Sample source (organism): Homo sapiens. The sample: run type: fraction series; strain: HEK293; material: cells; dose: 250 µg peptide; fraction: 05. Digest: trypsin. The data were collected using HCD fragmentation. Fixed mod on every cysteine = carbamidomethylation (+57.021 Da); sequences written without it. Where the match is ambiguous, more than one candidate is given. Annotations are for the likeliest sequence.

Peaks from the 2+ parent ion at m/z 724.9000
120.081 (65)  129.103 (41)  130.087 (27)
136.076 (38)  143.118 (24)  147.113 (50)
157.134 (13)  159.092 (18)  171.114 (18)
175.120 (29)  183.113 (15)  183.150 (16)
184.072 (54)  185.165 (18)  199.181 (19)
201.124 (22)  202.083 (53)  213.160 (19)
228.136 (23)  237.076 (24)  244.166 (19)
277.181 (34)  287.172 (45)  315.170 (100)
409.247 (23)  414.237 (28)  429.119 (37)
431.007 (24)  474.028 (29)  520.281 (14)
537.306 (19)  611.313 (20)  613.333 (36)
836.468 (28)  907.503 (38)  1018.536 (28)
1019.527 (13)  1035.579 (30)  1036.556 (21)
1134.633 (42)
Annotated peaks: y1-H2O 129.103; y1-NH3 130.087; imm(Y) 136.076; y1 147.113; imm(W) 159.092; b2-H2O 184.072; int IV-CO 185.165; b2 202.083; int IV 213.160; int VQ 228.136; a3 287.172; b3 315.170; y3 409.247; b4 414.237; y4-NH3 520.281; y4 537.306; b6 613.333; y6 836.468; y7 907.503; y8-NH3 1018.536; y8 1035.579; y9 1134.633
Ranking:
#1 (+43.01)-SAIVQALWQYVK (0.99)
Modifications: carbamylation on the N-terminus | Theoretical neutral mass: 1447.7823 Da | Matched intensity: 64% | From protein: SWI/SNF-related matrix-associated actin-dependent regulator of chromatin subfamily D member 3 (SMARCD3, Q6STE5) | Protein positions: 281-292 | Taxon: Homo sapiens | Residues the ladder does not order: S1-A2, L7-W8, Y10-V11